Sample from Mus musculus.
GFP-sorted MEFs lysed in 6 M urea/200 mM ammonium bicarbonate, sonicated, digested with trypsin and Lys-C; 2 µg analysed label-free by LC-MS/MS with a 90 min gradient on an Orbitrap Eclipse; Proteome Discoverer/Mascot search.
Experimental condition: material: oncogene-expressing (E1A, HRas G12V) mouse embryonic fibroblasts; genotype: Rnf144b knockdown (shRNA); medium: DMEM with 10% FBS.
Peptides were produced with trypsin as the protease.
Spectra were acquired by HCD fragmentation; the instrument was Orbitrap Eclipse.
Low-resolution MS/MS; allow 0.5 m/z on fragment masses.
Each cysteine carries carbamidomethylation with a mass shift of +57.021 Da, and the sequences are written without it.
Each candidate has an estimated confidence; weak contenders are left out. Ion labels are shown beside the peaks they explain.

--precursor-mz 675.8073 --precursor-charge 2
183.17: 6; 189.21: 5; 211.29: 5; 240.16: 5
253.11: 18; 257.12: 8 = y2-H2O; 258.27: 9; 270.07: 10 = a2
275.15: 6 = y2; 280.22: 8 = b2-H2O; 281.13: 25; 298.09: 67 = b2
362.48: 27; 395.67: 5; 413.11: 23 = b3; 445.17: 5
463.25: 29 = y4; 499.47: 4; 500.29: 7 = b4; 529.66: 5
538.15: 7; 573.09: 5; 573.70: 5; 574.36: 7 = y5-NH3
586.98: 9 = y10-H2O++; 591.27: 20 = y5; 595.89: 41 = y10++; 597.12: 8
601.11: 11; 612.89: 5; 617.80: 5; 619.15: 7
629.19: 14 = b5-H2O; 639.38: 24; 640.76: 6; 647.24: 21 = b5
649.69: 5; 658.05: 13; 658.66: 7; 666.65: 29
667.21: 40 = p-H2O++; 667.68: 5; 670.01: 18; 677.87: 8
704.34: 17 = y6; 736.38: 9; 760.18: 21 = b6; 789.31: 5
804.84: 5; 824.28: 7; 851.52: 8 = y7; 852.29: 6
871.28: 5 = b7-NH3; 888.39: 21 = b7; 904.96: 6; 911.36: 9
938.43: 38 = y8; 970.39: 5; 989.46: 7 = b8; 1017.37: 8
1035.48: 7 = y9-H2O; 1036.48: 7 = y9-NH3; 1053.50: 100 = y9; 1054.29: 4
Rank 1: CHDSFIQTSQK
How sure: near certain
Modified residues: only the fixed ones | Molecular formula: C56H87N17O20S | Precursor error: -2.5 ppm | Intensity explained: 61% | From protein: Protein S100-A11 (S100a11, P50543) | Residues: 86-96 | Organism: Mus musculus | Neutral mass: 1349.600 Da